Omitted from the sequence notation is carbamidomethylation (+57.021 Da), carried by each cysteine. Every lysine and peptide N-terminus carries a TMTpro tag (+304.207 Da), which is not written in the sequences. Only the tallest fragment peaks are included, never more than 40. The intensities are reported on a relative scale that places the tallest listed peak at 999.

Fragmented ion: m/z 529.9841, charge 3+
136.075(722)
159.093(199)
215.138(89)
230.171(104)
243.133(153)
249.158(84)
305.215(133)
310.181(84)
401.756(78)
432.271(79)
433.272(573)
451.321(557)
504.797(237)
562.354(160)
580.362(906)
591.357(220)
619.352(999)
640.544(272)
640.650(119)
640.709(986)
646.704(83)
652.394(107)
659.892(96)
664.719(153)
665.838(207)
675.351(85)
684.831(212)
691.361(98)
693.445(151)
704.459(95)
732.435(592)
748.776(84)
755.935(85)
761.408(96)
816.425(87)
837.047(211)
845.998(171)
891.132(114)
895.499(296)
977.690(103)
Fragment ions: 451.32 is y1 | 580.36 is y2 | 693.45 is y3 | 433.27 is b1 | 619.35 is b2 | 732.44 is b3 | 895.50 is b4 | 562.35 is y2-H2O | 591.36 is a2 | 215.14 is internal-LE-CO | 243.13 is internal-LE | 136.08 is imm(Y) | 159.09 is imm(W) | 305.22 is whole tag
Proposed sequence: QWLYLEK - confident, 99%
PTMs: only the fixed ones
Molecular formula: C64[13C]14H120N12[15N]4O18
Precursor error: -0.8 ppm
Organism: Homo sapiens
Stretches of unproven order: none

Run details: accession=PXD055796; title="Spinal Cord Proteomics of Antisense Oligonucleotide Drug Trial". Taxonomy: Homo sapiens. Post-mortem spinal cord tissue from C9orf72 ALS patients treated with the antisense oligonucleotide BIIB078, untreated C9orf72 ALS cases and controls was profiled by global proteomics to assess target engagement and proteome changes. Samples were TMT-multiplexed in two batches, each fractionated offline by high-pH reversed-phase chromatography. Recorded for this sample: run type: fraction series; material: spinal cord tissue; extract: high-pH reversed-phase peptide fraction; fraction: 23. The sample was digested using trypsin. Instrument and fragmentation method: Orbitrap Astral, HCD.